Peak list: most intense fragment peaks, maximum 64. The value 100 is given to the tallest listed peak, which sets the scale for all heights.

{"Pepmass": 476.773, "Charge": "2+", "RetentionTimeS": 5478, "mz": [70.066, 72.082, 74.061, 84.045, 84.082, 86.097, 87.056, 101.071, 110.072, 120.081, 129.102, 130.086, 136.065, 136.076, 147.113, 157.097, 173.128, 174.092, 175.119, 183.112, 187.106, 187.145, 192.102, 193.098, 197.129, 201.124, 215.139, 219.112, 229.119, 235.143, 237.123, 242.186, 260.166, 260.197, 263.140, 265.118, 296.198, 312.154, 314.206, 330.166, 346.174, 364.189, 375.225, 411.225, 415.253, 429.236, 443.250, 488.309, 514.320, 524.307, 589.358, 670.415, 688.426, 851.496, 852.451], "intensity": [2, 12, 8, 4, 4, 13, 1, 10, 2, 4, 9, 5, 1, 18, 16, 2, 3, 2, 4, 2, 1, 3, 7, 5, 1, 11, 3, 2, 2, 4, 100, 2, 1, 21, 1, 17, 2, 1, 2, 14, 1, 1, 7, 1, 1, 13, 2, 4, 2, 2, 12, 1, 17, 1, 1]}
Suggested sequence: TYVTLDIK, high
Modified residues: none
Chemical formula: C44H73N9O14
Calculated mass: 951.5277 Da
Explained intensity: 86%
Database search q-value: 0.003
Source protein: Transthyretin-like protein 16 (ttr-16, P55955)
Protein's organism: Caenorhabditis elegans
Measured neutral mass: 951.531 Da
Termini: one end was not made by the enzyme
Order not shown by the fragments: none
Peak assignments: V immonium 72.08; a(1) 74.06; K-NH3 immonium 84.08; L/I immonium 86.10; y(1)-H2O 129.10; y(1)-NH3 130.09; Y immonium 136.08; y(1) 147.11; int(VT-CO) 173.13; int(VT-H2O) 183.11; int(TL-CO) 187.15; int(TL-H2O) 197.13; int(VT) 201.12; int(TL) 215.14; int(LD) 229.12; int(YV-CO) 235.14; a(2) 237.12; y(2)-H2O 242.19; y(2) 260.20; int(YV) 263.14; b(2) 265.12; int(VTL-H2O) 296.20; int(TLD-H2O) 312.15; int(VTL) 314.21; int(TLD) 330.17; b(3)-H2O 346.17; b(3) 364.19; y(3) 375.23; int(VTLD) 429.24; int(TLDI) 443.25; y(4) 488.31; y(5) 589.36; y(6)-H2O 670.42; y(6) 688.43; y(7) 851.50

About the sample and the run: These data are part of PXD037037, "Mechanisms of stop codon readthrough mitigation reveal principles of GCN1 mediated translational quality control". Organisms in this study: Caenorhabditis elegans and Homo sapiens. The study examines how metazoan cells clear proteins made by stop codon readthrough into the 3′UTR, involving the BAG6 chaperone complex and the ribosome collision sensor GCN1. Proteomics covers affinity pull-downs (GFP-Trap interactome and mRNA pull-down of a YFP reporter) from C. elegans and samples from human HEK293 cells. Enzyme used for proteolysis: trypsin. Measured on Q Exactive HF (HCD).